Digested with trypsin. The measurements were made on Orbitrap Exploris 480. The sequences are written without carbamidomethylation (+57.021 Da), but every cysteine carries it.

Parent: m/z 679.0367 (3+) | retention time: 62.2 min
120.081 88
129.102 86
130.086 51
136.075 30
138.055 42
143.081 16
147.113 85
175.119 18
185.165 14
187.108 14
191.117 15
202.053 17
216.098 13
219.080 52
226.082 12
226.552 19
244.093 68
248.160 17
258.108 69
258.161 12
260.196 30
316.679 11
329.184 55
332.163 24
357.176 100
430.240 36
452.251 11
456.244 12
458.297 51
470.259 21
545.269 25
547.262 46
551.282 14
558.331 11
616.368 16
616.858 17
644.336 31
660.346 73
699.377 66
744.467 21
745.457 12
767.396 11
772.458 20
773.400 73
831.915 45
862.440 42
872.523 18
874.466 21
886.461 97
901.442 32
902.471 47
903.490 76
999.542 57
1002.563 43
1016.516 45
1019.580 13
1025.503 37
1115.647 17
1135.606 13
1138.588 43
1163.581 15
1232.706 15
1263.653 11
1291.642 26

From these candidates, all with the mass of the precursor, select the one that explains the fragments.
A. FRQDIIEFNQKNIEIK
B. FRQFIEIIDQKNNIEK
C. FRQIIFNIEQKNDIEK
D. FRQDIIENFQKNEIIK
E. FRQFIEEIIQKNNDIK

Final answer: D, FRQDIIENFQKNEIIK.

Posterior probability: 0.99
Interpreted peaks: [(147.113, "y1+ +K"), (260.196, "y2+ +I"), (616.368, "y5+ +NEI"), (744.467, "y6+ +K"), (872.523, "y7+ +Q"), (1019.580, "y8+ +F"), (547.262, "b4+"), (660.346, "b5+ +I"), (902.471, "b7+ +IE"), (1016.516, "b8+ +N"), (1163.581, "b9+ +F"), (1291.642, "b10+ +Q"), (767.396, "b12++ +KN"), (831.915, "b13++ +E"), (129.102, "y1-H2O+"), (130.086, "y1-NH3+"), (1002.563, "y8-NH3+"), (1263.653, "a10+"), (357.176, "internal QDI"), (470.259, "internal QDII"), (120.081, "immonium F")]